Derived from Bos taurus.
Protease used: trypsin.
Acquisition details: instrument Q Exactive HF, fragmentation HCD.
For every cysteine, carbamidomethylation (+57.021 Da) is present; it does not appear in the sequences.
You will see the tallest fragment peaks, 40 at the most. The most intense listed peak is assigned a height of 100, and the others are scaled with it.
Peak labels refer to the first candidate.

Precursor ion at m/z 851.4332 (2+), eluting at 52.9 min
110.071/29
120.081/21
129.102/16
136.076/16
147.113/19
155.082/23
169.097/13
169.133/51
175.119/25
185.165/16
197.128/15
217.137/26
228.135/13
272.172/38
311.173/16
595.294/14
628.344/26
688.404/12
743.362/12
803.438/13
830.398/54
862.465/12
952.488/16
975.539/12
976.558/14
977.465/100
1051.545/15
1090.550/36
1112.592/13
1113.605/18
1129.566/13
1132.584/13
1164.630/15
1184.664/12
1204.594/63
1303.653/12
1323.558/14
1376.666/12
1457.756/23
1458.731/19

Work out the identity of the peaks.
y8 at 977.465, y10 at 1204.594, y7 at 830.398, int. PV-CO at 169.133, y2 at 272.172, y9 at 1090.550, y5 at 628.344, a2 at 217.137, y1 at 175.119, y13 at 1457.756, int. GP at 155.082, imm. F at 120.081, int. PVN at 311.173, int. PV at 197.128, b6-NH3 at 595.294, int. NL at 228.135, y6 at 743.362, y11 at 1303.653

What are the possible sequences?
1) LMGPVNLFSDENIPR	near certain, 99%

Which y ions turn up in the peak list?
y1, y2, y5, y6, y7, y8, y9, y10, y11 and y13.